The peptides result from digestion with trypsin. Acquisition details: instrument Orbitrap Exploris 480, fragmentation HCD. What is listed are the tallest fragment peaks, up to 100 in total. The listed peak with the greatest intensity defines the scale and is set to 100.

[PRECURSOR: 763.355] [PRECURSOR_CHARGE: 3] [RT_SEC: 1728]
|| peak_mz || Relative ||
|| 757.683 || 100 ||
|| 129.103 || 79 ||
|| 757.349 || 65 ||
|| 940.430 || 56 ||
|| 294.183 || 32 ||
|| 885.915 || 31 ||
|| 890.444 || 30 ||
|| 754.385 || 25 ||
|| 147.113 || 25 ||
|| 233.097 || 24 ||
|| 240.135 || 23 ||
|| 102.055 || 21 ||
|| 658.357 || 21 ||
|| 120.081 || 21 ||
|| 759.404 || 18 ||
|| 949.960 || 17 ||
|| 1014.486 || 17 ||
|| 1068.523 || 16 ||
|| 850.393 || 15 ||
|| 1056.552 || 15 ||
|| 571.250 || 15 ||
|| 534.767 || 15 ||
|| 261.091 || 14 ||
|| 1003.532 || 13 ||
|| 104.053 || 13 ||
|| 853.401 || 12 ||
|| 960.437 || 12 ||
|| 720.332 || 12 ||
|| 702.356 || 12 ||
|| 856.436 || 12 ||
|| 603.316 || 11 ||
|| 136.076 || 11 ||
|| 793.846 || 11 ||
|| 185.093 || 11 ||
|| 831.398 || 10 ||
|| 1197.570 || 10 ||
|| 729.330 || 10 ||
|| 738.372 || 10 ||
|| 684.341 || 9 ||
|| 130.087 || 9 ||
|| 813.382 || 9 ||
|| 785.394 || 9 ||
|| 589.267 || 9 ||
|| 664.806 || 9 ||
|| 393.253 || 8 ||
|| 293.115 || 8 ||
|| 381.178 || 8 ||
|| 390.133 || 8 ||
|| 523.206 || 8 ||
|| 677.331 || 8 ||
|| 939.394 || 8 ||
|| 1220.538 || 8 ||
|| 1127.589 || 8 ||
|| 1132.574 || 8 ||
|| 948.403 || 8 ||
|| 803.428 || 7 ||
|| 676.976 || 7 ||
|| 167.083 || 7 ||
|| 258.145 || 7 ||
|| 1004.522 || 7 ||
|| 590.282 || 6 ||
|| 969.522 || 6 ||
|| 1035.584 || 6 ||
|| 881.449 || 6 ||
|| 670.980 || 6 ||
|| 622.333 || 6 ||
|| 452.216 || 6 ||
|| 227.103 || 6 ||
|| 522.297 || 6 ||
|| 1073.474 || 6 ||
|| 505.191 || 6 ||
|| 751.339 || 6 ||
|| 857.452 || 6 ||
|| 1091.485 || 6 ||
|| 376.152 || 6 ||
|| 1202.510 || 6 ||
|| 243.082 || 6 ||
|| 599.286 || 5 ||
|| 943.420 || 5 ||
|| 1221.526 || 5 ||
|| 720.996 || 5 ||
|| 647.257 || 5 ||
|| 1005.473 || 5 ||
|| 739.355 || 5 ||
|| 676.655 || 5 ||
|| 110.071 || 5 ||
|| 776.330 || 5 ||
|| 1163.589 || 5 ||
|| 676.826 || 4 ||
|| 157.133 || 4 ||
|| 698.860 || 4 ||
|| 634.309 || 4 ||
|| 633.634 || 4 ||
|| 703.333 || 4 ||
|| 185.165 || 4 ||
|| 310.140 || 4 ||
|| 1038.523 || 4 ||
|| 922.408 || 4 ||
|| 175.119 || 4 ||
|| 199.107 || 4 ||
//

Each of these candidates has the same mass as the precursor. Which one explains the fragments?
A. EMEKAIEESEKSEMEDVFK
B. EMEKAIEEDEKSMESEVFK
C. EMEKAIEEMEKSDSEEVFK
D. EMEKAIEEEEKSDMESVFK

Option C: EMEKAIEEMEKSDSEEVFK.

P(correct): 99%
Marked peaks: 102.06 = a1 | 104.05 = immonium M | 120.08 = immonium F | 129.10 = y1-H2O | 130.09 = y1-NH3 | 147.11 = y1 | 233.10 = a2 | 240.14 = EK-H2O internal | 243.08 = b2-H2O | 258.15 = EK internal | 261.09 = b2 | 294.18 = y2 | 390.13 = b3 | 393.25 = y3 | 522.30 = y4 | 534.77 = y9++ | 571.25 = b5-H2O | 589.27 = b5 | 590.28 = y10-H2O++ | 599.29 = y10++ | 634.31 = y5-NH3 | 664.81 = y11++ | 676.66 = y17+++ | 684.34 = b6-H2O | 702.36 = b6 | 720.33 = y12-H2O++ | 729.33 = y12++ | 738.37 = y6 | 757.35 = p-H2O+++ | 757.68 = p-NH3+++ | 793.85 = y13++ | 813.38 = b7-H2O | 831.40 = b7 | 850.39 = y14++ | 853.40 = y7 | 885.92 = y15++ | 922.41 = y8-H2O | 939.39 = b16-H2O++ | 940.43 = y8 | 943.42 = b8-NH3 | 948.40 = b16++ | 949.96 = y16++ | 960.44 = b8 | 1005.47 = y17-H2O++ | 1014.49 = y17++ | 1068.52 = y9 | 1073.47 = b9-H2O | 1091.49 = b9 | 1197.57 = y10 | 1202.51 = b10-H2O | 1220.54 = b10